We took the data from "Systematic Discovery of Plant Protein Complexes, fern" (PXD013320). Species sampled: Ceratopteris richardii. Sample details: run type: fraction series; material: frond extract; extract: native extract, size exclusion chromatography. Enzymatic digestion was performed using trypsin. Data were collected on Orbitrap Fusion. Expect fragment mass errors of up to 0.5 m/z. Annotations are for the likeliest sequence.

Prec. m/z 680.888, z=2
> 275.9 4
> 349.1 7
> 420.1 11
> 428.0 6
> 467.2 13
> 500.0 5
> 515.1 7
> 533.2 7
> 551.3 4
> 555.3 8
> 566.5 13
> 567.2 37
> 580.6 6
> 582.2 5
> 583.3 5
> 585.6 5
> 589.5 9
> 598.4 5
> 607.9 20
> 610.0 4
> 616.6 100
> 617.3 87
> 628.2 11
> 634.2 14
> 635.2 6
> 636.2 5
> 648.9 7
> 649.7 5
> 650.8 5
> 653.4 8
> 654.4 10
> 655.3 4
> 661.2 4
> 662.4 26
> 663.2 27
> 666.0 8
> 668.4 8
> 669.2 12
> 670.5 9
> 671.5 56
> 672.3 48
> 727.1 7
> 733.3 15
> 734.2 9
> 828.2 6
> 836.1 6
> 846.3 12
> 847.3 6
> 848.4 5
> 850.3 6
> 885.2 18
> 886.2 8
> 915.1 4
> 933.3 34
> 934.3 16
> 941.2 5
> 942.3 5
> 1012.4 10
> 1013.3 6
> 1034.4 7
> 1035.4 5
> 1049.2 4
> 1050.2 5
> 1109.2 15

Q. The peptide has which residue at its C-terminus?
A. Lysine, i.e. K.

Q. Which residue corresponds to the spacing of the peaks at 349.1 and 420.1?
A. The spacing of 71.0 matches alanine (A), whose residue mass is 71.0.

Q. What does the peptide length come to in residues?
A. 14 amino acid residues.

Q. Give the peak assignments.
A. 349.1 = y3, 420.1 = y4, 428.0 = b5, 467.2 = y9(2+), 515.1 = b6, 533.2 = y5, 616.6 = y12(2+), 628.2 = b7, 634.2 = y6, 635.2 = y6 isotope, 671.5 = p-H2O(2+), 727.1 = b8, 733.3 = y7, 734.2 = y7 isotope, 828.2 = b9, 846.3 = y8, 847.3 = y8 isotope, 933.3 = y9, 934.3 = y9 isotope, 941.2 = b10, 1012.4 = b11, 1013.3 = b11 isotope, 1034.4 = y10, 1035.4 = y10 isotope

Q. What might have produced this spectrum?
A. GAPTTSLVTIATTK
Confidence: 99%

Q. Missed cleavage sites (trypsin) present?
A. Count: 0.

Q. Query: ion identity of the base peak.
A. m/z 616.6: y12(2+), the last 12 residues (PTTSLVTIATTK), charge 2+.

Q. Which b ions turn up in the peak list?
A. b5, b6, b7, b8, b9, b10 and b11.

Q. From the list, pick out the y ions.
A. y3, y4, y5, y6, y7, y8, y9, y10 and y12.